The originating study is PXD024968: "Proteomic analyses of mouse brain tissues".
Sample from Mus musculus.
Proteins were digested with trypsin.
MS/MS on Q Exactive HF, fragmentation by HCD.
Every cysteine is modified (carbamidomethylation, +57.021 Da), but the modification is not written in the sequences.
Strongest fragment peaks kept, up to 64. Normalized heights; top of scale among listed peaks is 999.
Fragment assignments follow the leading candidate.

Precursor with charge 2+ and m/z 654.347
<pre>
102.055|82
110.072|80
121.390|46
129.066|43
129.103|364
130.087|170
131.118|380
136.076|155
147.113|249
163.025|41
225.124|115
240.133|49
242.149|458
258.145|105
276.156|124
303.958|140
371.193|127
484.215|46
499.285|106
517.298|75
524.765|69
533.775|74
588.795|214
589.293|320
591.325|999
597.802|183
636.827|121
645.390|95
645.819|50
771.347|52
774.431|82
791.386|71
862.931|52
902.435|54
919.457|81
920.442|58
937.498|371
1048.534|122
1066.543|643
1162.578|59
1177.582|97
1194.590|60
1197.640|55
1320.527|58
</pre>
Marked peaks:
147.113,y1
276.156,y2
517.298,y4
645.390,y5
774.431,y6
937.498,y7
1066.543,y8
533.775,y8^2
1194.590,y9
597.802,y9^2
242.149,b2
371.193,b3
791.386,b6
919.457,b7
129.103,y1-H2O
130.087,y1-NH3
258.145,y2-H2O
499.285,y4-H2O
1048.534,y8-H2O
524.765,y8-H2O^2
1177.582,y9-NH3
588.795,y9-H2O^2
589.293,y9-NH3^2
225.124,b2-NH3
902.435,b7-NH3
102.055,Imm-E
136.076,Imm-Y
Call: IQEYEKQLEK - 99%
Elemental formula: C58H94N14O20
Calculated monoisotopic mass: 1306.6769 Da
Explained intensity: 67%
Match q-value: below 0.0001
Organism: Mus musculus
Neutral mass: 1306.679 Da